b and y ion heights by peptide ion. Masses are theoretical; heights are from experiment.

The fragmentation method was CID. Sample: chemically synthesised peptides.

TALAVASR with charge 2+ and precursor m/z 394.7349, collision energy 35
173.092	40	b2
175.119	3	y1
216.632	1	y4++
252.150	1	y5++
262.151	13	y2
286.176	38	b3
308.692	34	y6++
333.188	45	y3
344.211	1	y7++
357.213	40	b4
432.257	71	y4
456.282	26	b5
503.294	70	y5
527.319	9	b6
614.351	2	b7
616.378	100	y6
687.415	1	y7

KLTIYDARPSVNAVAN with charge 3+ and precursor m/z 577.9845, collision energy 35
172.121	1	b3++
204.098	6	y2
242.186	1	b2
303.166	1	y3
310.194	1	b5++
343.234	1	b3
374.203	1	y4
403.226	1	b7++
456.318	1	b4
464.254	2	y9++
481.277	2	b8++
488.246	1	y5
499.773	1	y10++
529.803	1	b9++
557.286	1	y11++
573.319	1	b10++
587.315	1	y6
619.381	1	b5
622.854	2	b11++
638.818	1	y12++
674.347	1	y7
679.875	2	b12++
695.360	1	y13++
715.394	12	b13++
734.408	2	b6
745.884	1	y14++
764.928	72	b14++
771.400	1	y8
800.446	100	b15++
805.445	1	b7
927.501	1	y9
961.547	1	b8
998.538	1	y10
1058.599	1	b9
1244.700	1	b11
1358.743	1	b12

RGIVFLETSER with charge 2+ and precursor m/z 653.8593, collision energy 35
214.130	1	b2
287.179	3	b5++
304.162	3	y2
311.146	1	y5++
327.214	4	b3
367.688	2	y6++
391.194	4	y3
408.242	2	b7++
426.282	11	b4
441.222	1	y7++
458.766	2	b8++
492.241	73	y4
502.282	2	b9++
547.298	1	y9++
573.351	17	b5
575.809	2	y10++
621.284	35	y5
686.435	27	b6
734.368	12	y6
815.477	91	b7
881.436	23	y7
916.525	17	b8
980.505	12	y8
1003.557	14	b9
1093.589	11	y9
1132.600	100	b10
1150.610	44	y10

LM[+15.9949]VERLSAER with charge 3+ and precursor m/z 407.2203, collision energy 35
175.119	2	y1
188.103	1	y3++
231.619	1	y4++
261.127	9	b2
288.161	1	y5++
304.162	1	y2
323.173	2	b5++
360.195	2	b3
366.212	7	y6++
375.199	4	y3
379.715	5	b6++
423.231	2	b7++
430.733	15	y7++
458.750	1	b8++
462.231	4	y4
480.267	100	y8++
489.238	1	b4
523.271	2	b9++
553.785	29	y9++
575.315	1	y5
645.339	1	b5
731.416	1	y6
758.423	1	b6
845.455	1	b7
916.492	1	b8

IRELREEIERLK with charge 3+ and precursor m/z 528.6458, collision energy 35
200.121	1	b3++
208.653	1	y3++
260.197	5	y2
270.192	17	b2
273.174	1	y4++
334.714	27	b5++
394.237	2	y6++
399.235	91	b3
416.298	15	y3
463.756	64	b7++
512.319	18	b4
520.298	21	b8++
536.809	2	y8++
545.341	8	y4
584.820	100	b9++
593.351	82	y9++
657.872	21	y10++
658.425	40	y5
662.870	10	b10++
668.420	5	b5
787.467	7	y6
797.463	9	b6
916.510	6	y7
926.505	2	b7
1039.589	1	b8
1168.632	1	b9
1185.695	1	y9

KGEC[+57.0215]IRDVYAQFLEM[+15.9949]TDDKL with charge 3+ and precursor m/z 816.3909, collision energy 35
238.102	1	b4++
245.629	1	y4++
260.197	5	y2
296.153	1	y5++
315.166	1	b3
375.224	11	y3
430.208	10	b7++
434.192	1	y7++
475.197	2	b4
479.742	5	b8++
490.251	3	y4
490.734	3	y8++
561.274	11	b9++
564.268	3	y9++
588.281	7	b5
591.298	9	y5
596.793	19	b10++
628.297	3	y10++
660.822	40	b11++
734.356	39	b12++
738.334	13	y6
744.382	5	b6
745.348	4	y12++
790.898	28	b13++
794.882	100	y13++
852.395	2	y14++
855.419	31	b14++
859.409	5	b7
867.376	19	y7
928.937	17	b15++
930.446	6	y15++
958.477	7	b8
979.461	10	b16++
980.461	21	y8
1036.974	56	b17++
1067.003	7	y17++
1094.488	69	b18++
1121.541	8	b9
1127.529	20	y9
1131.525	6	y18++
1158.535	14	b19++
1160.035	71	y19++
1192.578	8	b10
1255.588	4	y10
1320.636	4	b11
1326.625	3	y11
1467.705	1	b12
1489.688	1	y12
1580.789	1	b13
1588.756	2	y13
1703.783	1	y14
1709.832	1	b14
1856.867	1	b15

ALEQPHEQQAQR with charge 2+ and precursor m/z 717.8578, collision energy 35
303.178	1	y2
314.171	3	b3
374.215	6	y3
442.230	6	b4
448.720	10	y7++
467.225	1	b8++
497.247	30	y8++
502.273	6	y4
531.254	1	b9++
539.282	1	b5
561.276	6	y9++
566.773	1	b10++
625.797	17	y10++
630.332	16	y5
676.341	7	b6
682.339	6	y11++
759.374	16	y6
805.384	10	b7
896.433	11	y7
933.442	5	b8
993.486	100	y8
1061.501	6	b9
1121.545	4	y9
1132.538	3	b10
1250.587	2	y10
1260.597	5	b11

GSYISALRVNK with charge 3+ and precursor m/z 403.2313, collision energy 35
131.081	1	y2++
145.061	6	b2
147.113	1	y1
258.666	1	y4++
261.156	1	y2
308.124	3	b3
315.208	1	y5++
350.727	4	y6++
360.224	1	y3
394.243	26	y7++
421.208	2	b4
424.735	1	b8++
450.785	31	y8++
474.269	1	b9++
508.240	1	b5
516.325	1	y4
531.291	1	b10++
532.317	100	y9++
575.833	1	y10++
579.277	1	b6
629.409	1	y5
692.361	1	b7
700.446	1	y6
787.478	1	y7
848.462	1	b8
900.562	1	y8
947.531	1	b9

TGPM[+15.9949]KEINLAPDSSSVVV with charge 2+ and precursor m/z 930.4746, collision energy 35
316.223	1	y3
403.165	1	b4
403.255	1	y4
490.287	1	y5
500.760	1	b9++
531.260	2	b5
536.279	1	b10++
577.319	2	y6
584.805	1	b11++
642.319	2	b12++
660.302	2	b6
685.835	1	b13++
692.346	1	y7
729.351	2	b14++
729.396	2	y14++
773.386	20	b7
789.399	78	y8
802.914	1	y15++
822.401	25	b16++
851.440	7	y16++
860.436	45	y9
871.935	43	b17++
879.951	1	y17++
887.429	7	b8
973.520	4	y10
1000.513	54	b9
1071.550	100	b10
1087.563	8	y11
1168.603	1	b11
1200.647	1	y12
1283.630	5	b12
1329.690	1	y13
1370.662	2	b13
1457.694	2	b14
1457.785	2	y14
1544.726	1	b15
1604.820	1	y15
1643.795	1	b16

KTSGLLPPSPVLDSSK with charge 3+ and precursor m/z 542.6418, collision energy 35
218.606	1	y4++
230.150	1	b2
234.145	1	y2
244.147	1	b5++
275.148	1	y5++
300.689	2	b6++
317.182	1	b3
321.177	3	y3
349.216	7	b7++
373.208	22	y7++
374.203	6	b4
397.742	3	b8++
416.724	1	y8++
436.204	2	y4
441.258	12	b9++
465.251	2	y9++
487.287	14	b5
489.785	1	b10++
513.777	94	y10++
549.288	3	y5
570.319	5	y11++
595.861	2	b12++
600.372	100	b6
626.861	1	y12++
648.356	4	y6
653.374	1	b13++
655.372	1	y13++
697.424	1	b7
698.888	1	y14++
740.406	6	b15++
745.409	12	y7
749.412	1	y15++
794.477	1	b8
832.441	3	y8
881.509	11	b9
929.494	9	y9
978.562	1	b10
1026.547	1	y10
1139.631	1	y11